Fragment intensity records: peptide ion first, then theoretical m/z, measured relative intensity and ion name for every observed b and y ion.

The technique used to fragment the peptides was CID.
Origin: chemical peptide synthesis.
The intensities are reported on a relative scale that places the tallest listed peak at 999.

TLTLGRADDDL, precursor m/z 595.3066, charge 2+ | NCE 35
215.139	187	b2
247.129	62	y2
316.187	172	b3
357.219	16	b7++
362.156	62	y3
414.732	16	b8++
429.271	78	b4
437.717	47	y8++
472.246	359	b9++
477.183	109	y4
486.292	515	b5
488.241	859	y9++
529.759	531	b10++
544.783	78	y10++
548.220	94	y5
642.393	125	b6
704.321	78	y6
713.430	109	b7
761.342	640	y7
828.457	125	b8
874.427	328	y8
943.484	125	b9
975.474	999	y9
1058.511	109	b10

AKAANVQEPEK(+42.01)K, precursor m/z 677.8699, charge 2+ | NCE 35
200.139	50	b2
271.176	50	b3
317.218	310	y2
342.214	70	b4
446.261	30	y3
456.257	50	b5
507.267	20	y8++
543.314	999	y4
555.325	200	b6
578.304	20	y10++
604.817	40	b11++
642.351	120	y11++
683.383	20	b7
800.415	470	y6
812.426	569	b8
899.483	300	y7
909.479	10	b9
1013.526	360	y8
1038.521	320	b10
1084.563	290	y9
1155.600	609	y10
1208.627	200	b11

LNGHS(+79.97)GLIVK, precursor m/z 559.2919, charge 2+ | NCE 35
228.134	90	b2
246.181	200	y2
265.189	10	y5++
285.156	10	b3
359.265	999	y3
380.163	40	b7++
417.218	60	y7++
422.215	779	b4
436.705	160	b8++
445.728	959	y8++
472.349	90	y4
486.239	110	b9++
502.750	589	y9++
529.371	150	y5
589.213	60	b5
646.234	509	b6
696.369	50	y6
759.319	280	b7
833.428	80	y7
872.403	140	b8
890.450	380	y8
971.471	370	b9
1004.492	20	y9